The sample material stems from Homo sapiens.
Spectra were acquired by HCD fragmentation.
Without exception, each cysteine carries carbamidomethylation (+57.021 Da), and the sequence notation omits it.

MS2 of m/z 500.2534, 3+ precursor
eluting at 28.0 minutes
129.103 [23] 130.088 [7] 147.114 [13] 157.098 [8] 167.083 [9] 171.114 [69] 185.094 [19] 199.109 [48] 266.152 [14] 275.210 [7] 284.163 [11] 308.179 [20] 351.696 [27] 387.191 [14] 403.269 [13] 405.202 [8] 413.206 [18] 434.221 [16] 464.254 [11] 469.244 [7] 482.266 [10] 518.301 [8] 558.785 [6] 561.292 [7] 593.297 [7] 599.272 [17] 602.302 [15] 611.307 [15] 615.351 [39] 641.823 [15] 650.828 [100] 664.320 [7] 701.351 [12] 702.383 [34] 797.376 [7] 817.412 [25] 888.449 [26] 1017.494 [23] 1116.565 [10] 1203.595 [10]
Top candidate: PTPSVEADSPDQKK, almost certain
Mods: none; Precursor mass error: +4.8 ppm; Share of listed intensity explained: 97%; Protein match: GRAM domain-containing protein 2B (GRAMD2B, Q96HH9); Species: Homo sapiens; Order not fixed by the main ion series: none
Fragment matches:
129.103 [23] [y1-H2O] 130.088 [7] [y1-NH3] 147.114 [13] [y1] 157.098 [8] [int(PS-CO)] 167.083 [9] [int(PS-H2O)] 171.114 [69] [a2] 185.094 [19] [int(PS)] 199.109 [48] [b2] 266.152 [14] [int(PSV-H2O)] 275.210 [7] [y2] 284.163 [11] [int(PSV)] 308.179 [20] [y5++] 351.696 [27] [y6++] 387.191 [14] [int(SVEA)] 403.269 [13] [y3] 405.202 [8] [unknown] 413.206 [18] [int(PSVE)] 434.221 [16] [y12+++] 464.254 [11] [b5-H2O] 469.244 [7] [int(PDQK)] 482.266 [10] [b5] 518.301 [8] [y4] 558.785 [6] [y10++] 561.292 [7] [unknown] 593.297 [7] [b6-H2O] 599.272 [17] [int(PSVEAD)] 602.302 [15] [y11++] 611.307 [15] [b6] 615.351 [39] [y5] 641.823 [15] [y12-H2O++] 650.828 [100] [y12++] 664.320 [7] [unknown] 701.351 [12] [y13++] 702.383 [34] [y6] 797.376 [7] [b8] 817.412 [25] [y7] 888.449 [26] [y8] 1017.494 [23] [y9] 1116.565 [10] [y10] 1203.595 [10] [y11]